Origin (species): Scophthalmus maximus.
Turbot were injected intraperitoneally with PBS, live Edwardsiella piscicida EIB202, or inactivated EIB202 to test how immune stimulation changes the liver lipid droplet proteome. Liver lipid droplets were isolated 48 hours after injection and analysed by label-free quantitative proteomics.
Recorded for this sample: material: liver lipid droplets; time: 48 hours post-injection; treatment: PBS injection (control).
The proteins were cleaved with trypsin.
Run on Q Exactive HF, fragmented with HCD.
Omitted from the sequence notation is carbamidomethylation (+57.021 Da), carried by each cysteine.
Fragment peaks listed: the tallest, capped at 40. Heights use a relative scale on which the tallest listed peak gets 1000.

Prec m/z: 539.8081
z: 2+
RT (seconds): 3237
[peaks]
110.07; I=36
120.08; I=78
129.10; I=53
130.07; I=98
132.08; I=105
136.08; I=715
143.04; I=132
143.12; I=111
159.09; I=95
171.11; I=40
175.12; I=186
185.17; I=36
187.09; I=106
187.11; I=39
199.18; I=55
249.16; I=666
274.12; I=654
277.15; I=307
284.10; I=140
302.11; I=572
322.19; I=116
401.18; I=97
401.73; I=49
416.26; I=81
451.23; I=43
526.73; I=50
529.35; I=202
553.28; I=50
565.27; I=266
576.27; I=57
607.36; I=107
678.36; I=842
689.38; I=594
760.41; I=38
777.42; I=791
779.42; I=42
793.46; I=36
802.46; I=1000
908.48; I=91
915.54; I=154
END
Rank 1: YLLCLQLR
How sure: 0.99
Formula: C49H83N13O12S; Theoretical neutral mass: 1077.6005 Da; Precursor error: +1.1 ppm; Intensity explained: 44%; Cleavages seen: 6 of 7; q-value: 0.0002; Precursor neutral mass: 1077.602 Da; Order taken from the database: Q6-L7
What each peak is: y6 (802.46), immonium Y (136.08), a2 (249.16), y5 (689.38), b2 (277.15), y4 (529.35), y1 (175.12), y7 (915.54), y3 (416.26), y6^2+ (401.73)
Apparently also in the isolation window: DWVLNEFR, charge 2, m/z 539.77; its peaks: b2 (302.11), y2 (322.19), b3 (401.18), y3 (451.23), y4 (565.27), y5 (678.36), y6 (777.42)